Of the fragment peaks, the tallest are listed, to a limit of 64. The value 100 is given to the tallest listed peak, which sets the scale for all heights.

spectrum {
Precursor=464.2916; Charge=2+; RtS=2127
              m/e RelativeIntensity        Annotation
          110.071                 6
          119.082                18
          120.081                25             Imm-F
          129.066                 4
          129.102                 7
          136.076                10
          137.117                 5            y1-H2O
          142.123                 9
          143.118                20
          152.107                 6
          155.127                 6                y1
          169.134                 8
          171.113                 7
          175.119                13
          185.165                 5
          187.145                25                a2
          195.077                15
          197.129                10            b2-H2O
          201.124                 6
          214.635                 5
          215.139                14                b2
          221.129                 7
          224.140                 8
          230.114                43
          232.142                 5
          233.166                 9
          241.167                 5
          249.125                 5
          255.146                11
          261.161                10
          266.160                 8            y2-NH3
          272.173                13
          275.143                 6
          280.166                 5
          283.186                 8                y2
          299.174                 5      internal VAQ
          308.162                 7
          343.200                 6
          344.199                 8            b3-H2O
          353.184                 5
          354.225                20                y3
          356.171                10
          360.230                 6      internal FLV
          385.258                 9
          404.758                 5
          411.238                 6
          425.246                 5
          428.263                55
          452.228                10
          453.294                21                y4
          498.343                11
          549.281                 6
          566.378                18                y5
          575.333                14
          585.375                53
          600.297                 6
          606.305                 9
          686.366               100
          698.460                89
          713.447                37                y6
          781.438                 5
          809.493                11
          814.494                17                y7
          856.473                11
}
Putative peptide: LTFLVAQK(+8) (firm, 99%)
Modifications: a heavy SILAC label on K8; Calculated mass: 926.5681 Da; Bond coverage: 7 of 7; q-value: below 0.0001; Protein match: Acetyl-CoA carboxylase 1 (ACACA, Q13085); Protein positions: 1327-1334; Organism: Homo sapiens; Residues whose order the peaks leave open: none

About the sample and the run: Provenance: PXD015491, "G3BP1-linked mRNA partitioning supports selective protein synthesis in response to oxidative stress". The origin of the sample is Homo sapiens. The study asks how the stress granule nucleator G3BP1 partitions mRNAs and proteins under arsenite-induced oxidative stress in prostate cancer PC-3 cells. For proteomics, APEX proximity labelling compared heavy SILAC cells expressing APEX-G3BP1 with light SILAC cells expressing empty APEX vector, with or without arsenite. Biotinylated proteins were pulled down with streptavidin and the light and heavy samples were mixed per run. Recorded for this sample: strain: PC-3; material: cells; extract: streptavidin pull-down of APEX-biotinylated proteins; silac mix: light empty-vector APEX control and heavy APEX-G3BP1. Protease for the digest: trypsin. Instrument = Orbitrap Fusion Lumos; fragmentation = HCD.